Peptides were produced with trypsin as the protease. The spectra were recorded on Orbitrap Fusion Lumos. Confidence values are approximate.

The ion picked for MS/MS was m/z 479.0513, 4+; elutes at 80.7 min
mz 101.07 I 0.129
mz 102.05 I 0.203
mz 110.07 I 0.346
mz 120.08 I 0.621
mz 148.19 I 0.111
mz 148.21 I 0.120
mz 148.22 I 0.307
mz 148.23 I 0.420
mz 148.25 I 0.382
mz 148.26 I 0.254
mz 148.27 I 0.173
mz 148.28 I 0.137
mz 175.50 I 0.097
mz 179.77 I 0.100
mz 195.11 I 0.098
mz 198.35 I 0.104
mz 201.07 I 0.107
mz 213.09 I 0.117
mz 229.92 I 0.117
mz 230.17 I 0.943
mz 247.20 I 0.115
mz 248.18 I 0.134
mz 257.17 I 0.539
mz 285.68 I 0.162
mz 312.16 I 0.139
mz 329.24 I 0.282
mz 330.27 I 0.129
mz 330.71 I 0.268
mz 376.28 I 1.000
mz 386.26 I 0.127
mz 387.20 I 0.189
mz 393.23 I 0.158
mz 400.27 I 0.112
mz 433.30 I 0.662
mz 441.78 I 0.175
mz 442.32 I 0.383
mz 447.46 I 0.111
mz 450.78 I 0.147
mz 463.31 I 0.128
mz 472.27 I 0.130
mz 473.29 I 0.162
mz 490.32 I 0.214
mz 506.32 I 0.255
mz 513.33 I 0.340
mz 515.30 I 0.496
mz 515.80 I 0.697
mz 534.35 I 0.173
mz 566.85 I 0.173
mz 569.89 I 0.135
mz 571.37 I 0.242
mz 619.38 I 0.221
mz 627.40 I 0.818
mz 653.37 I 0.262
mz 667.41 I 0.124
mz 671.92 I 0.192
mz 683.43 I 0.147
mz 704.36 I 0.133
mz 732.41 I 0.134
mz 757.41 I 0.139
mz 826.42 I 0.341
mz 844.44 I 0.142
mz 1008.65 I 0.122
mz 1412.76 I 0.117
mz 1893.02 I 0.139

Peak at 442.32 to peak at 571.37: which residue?
The gap amounts to 129.05; the matching residue is glutamate (E) at residue mass 129.04.

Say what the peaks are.
y1 (376.28), tag ion (230.17), b7^2+ (627.40), imm(F) (120.08), y2^2+ (257.17), b2 (442.32), imm(H) (110.07), y2 (513.33), b1 (329.24), y3^2+ (330.71), b3 (571.37), imm(E) (102.05), y7^2+ (671.92), y5^2+ (566.85), internal-PLK(+229.16)D (683.43), b6^2+ (569.89)

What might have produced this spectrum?
1) (+229.16)-VIEPLK(+229.16)DFHK(+229.16) [near certain]